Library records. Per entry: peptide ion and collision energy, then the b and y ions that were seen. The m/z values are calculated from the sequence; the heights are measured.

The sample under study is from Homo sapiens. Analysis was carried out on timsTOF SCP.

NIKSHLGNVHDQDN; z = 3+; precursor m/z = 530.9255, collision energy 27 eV
290.66[653] b5++
356.23[495] b3
375.72[732] b7++
376.15[267] y3
443.26[554] b4
491.17[376] y4
580.32[880] b5
608.32[89] b11++
618.27[465] y11++
628.23[178] y5
672.34[939] b12++
682.32[465] y12++
727.30[643] y6
729.86[999] b13++
738.86[811] y13++
750.43[109] b7
841.34[247] y7
898.36[880] y8

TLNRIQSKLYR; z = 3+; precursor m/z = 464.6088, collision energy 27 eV
243.15[284] b4++
333.70[291] y5++
338.18[412] y2
451.27[480] y3
485.28[254] b4
527.82[291] b9++
532.32[95] y8++
579.36[318] y4
589.34[999] y9++
598.37[189] b5
609.35[174] b10++
645.89[227] y10++
666.39[310] y5
726.43[250] b6
794.45[204] y6
813.46[166] b7
907.54[38] y7

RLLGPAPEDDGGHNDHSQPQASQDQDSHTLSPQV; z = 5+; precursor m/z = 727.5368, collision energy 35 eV
343.20[189] y3
353.22[440] b7++
383.28[999] b3
430.23[448] y4
440.30[692] b4
532.77[795] b10++
589.79[456] b12++
608.39[566] b6
658.32[551] b13++
772.86[448] b15++
884.90[456] b17++
1061.49[763] b20++
1121.56[71] b11
1140.52[362] b22++
1178.58[71] b12